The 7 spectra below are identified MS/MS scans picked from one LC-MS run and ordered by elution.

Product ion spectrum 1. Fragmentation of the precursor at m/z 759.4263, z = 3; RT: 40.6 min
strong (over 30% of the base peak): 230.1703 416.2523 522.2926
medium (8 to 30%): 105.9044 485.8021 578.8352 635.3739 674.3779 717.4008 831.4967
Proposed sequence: [TMT6plex]-K[TMT6plex]EDPDILC[Carbamidomethyl]LQETK[TMT6plex]
Conf.: fairly high
Modifications: a TMT 6/10/11-plex tag on the N-terminus, a TMT 6/10/11-plex tag on K1, carbamidomethylation on C8 and a TMT 6/10/11-plex tag on K13
Error: -5.8 ppm
Fragment annotation: 230.1703 whole tag | 416.2523 b3++ | 522.2926 b5++ | 578.8352 b6++ | 635.3739 b7++ | 717.4008 y4-NH3 | 831.4967 b3

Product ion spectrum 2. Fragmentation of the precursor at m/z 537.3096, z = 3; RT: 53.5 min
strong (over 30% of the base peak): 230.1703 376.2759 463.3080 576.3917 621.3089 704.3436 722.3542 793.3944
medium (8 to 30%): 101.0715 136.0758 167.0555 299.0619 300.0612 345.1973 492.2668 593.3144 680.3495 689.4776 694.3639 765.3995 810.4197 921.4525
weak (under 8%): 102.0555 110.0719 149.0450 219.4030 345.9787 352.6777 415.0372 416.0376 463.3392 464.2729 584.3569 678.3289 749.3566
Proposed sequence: [TMT6plex]-DFETAQLLSK[TMT6plex]
Conf.: high
Modifications: a TMT 6/10/11-plex tag on the N-terminus and a TMT 6/10/11-plex tag on K10
Error: -3.7 ppm
Fragment annotation: 101.0715 imm Q | 102.0555 imm E | 230.1703 whole tag | 345.1973 b1 | 376.2759 y1 | 463.3080 y2 | 464.2729 a2 | 492.2668 b2 | 576.3917 y3 | 593.3144 a3 | 621.3089 b3 | 689.4776 y4 | 694.3639 a4 | 704.3436 b4-H2O | 722.3542 b4 | 765.3995 a5 | 793.3944 b5 | 921.4525 b6

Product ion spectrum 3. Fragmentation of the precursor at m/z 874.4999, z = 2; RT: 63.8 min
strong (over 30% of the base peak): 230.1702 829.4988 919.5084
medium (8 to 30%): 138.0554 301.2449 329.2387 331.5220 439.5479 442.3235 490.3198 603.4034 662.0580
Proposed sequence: [TMT6plex]-VLGSAFDPELGGK[TMT6plex]
Conf.: fairly high
Modifications: a TMT 6/10/11-plex tag on the N-terminus and a TMT 6/10/11-plex tag on K13
Error: -4.0 ppm
Fragment annotation: 230.1702 whole tag | 301.2449 a1 | 329.2387 b1 | 442.3235 b2 | 490.3198 y3 | 603.4034 y4 | 829.4988 y6 | 919.5084 b7

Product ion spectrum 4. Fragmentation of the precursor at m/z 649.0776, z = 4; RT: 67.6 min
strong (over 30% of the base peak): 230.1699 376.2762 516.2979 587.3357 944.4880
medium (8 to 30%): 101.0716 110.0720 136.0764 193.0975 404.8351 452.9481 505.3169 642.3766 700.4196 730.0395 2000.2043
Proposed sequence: [TMT6plex]-SAQAIEDMVGYAQETQHEK[TMT6plex]
Conf.: fairly high
Modifications: a TMT 6/10/11-plex tag on the N-terminus and a TMT 6/10/11-plex tag on K19
Error: -3.2 ppm
Fragment annotation: 101.0716 imm Q | 110.0720 imm H | 136.0764 imm Y | 230.1699 whole tag | 376.2762 y1 | 505.3169 y2 | 516.2979 b3 | 587.3357 b4 | 642.3766 y3 | 700.4196 b5 | 944.4880 b7

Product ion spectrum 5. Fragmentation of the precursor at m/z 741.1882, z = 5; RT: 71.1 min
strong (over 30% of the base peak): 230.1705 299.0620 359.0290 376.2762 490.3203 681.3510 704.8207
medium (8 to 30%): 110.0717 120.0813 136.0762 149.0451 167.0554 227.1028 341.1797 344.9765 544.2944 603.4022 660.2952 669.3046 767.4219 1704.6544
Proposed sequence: [TMT6plex]-DAQHYYNSEAFGVDFSK[TMT6plex]PEIAAAEINK[TMT6plex]
Conf.: fairly high
Modifications: a TMT 6/10/11-plex tag on the N-terminus, a TMT 6/10/11-plex tag on K17 and a TMT 6/10/11-plex tag on K27
Error: +1.7 ppm
Fragment annotation: 110.0717 imm H | 120.0813 imm F | 136.0762 imm Y | 227.1028 int PE | 230.1705 whole tag | 341.1797 b4++ | 376.2762 y1 | 490.3203 y2 | 544.2944 b3 | 603.4022 y3 | 660.2952 b9-H2O++ | 669.3046 b9++ | 681.3510 b4 | 704.8207 b10++

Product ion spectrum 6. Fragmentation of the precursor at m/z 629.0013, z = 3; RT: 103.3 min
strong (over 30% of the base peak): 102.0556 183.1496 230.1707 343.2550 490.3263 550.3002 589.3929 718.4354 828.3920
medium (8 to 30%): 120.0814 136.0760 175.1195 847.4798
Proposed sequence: [TMT6plex]-IFVEEPIYDEFVR
Conf.: high
Modifications: a TMT 6/10/11-plex tag on the N-terminus
Error: -2.7 ppm
Fragment annotation: 102.0556 imm E | 120.0814 imm F | 136.0760 imm Y | 175.1195 y1 | 230.1707 whole tag | 343.2550 b1 | 490.3263 b2 | 550.3002 y4 | 589.3929 b3 | 718.4354 b4 | 828.3920 y6 | 847.4798 b5

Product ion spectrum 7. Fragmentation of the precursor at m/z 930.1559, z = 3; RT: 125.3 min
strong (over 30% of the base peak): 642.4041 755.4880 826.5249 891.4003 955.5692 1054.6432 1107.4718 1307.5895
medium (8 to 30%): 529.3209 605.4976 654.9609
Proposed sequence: [TMT6plex]-AVELLAEVVQSLSLSEAEMEQQR
Conf.: fairly high
Modifications: a TMT 6/10/11-plex tag on the N-terminus
Error: -2.5 ppm
Fragment annotation: 529.3209 b3 | 642.4041 b4 | 755.4880 b5 | 826.5249 b6 | 891.4003 y7 | 955.5692 b7 | 1054.6432 b8 | 1107.4718 y9 | 1307.5895 y11

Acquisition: Organism(s): Danio rerio. Recorded for this sample: material: testis; time: 21 days exposure. Digestion of the proteins employed trypsin. Analysis was carried out on Q Exactive.